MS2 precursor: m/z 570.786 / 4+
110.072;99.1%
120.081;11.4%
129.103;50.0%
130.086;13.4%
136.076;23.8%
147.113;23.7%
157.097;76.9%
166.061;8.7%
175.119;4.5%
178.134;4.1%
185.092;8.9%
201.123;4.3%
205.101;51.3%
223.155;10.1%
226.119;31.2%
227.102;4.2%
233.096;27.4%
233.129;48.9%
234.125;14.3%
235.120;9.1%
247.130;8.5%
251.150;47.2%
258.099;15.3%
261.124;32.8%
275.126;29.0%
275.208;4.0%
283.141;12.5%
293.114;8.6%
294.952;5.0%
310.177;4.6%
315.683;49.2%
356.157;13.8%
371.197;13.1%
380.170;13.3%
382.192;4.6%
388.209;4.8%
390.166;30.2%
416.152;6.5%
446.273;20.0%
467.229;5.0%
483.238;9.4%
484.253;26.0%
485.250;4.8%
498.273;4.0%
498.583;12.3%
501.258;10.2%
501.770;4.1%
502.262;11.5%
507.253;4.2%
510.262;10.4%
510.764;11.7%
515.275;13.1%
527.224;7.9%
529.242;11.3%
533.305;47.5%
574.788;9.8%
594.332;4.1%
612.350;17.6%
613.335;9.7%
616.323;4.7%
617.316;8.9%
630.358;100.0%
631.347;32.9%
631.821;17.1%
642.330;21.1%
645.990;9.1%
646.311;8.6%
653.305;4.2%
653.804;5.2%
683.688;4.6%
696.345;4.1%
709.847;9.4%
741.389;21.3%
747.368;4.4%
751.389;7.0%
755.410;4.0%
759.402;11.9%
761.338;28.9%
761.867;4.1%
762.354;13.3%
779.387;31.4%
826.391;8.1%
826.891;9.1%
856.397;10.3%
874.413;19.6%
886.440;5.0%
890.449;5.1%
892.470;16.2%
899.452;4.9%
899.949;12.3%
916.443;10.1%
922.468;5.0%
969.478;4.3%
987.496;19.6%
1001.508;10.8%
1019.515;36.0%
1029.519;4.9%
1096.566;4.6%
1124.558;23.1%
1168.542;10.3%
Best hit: TMLHYDLLHHPYEPSGNKK (confidence 99%)
Monoisotopic mass: 2279.1157 Da
Backbone bonds with an ion: 13 of 18
From protein: Cell division cycle 5-like protein (CDC5L, Q99459)
Location: 581-599
Neutral mass: 2279.115 Da
Peaks accounted for: H immonium = 110.072; y1-H2O = 129.103; y1-NH3 = 130.086; Y immonium = 136.076; y1 = 147.113; int(PS-CO) = 157.097; int(PS) = 185.092; a2 = 205.101; int(LH-CO) = 223.155; int(EP) = 227.102; b2 = 233.096; int(PY-CO) = 233.129; int(HP) = 235.120; int(HH-CO) = 247.130; int(LH) = 251.150; int(PY) = 261.124; int(HH) = 275.126; y2 = 275.208; int(YE) = 293.114; y6++ = 315.683; int(PSGN) = 356.157; y7-H2O++ = 371.197; int(MLH) = 382.192; int(LHH) = 388.209; int(PYE) = 390.166; y4 = 446.273; b4 = 483.238; int(PSGNK) = 484.253; b8-H2O++ = 485.250; y9-H2O++ = 501.258; y9++ = 510.262; y9++ isotope = 510.764; int(HPYE) = 527.224; int(LHYD) = 529.242; y5 = 533.305; y6-H2O = 612.350; y6-NH3 = 613.335; y6 = 630.358; y7-H2O = 741.389; y7 = 759.402; b7-H2O = 856.397; b7 = 874.413; y15-H2O++ = 890.449; y15++ = 899.452; y8 = 922.468; b8 = 987.496; y9-H2O = 1001.508; y9 = 1019.515; a9 = 1096.566; b9 = 1124.558

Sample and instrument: Organism of origin: Homo sapiens. Tandem mass spectra were obtained by HCD.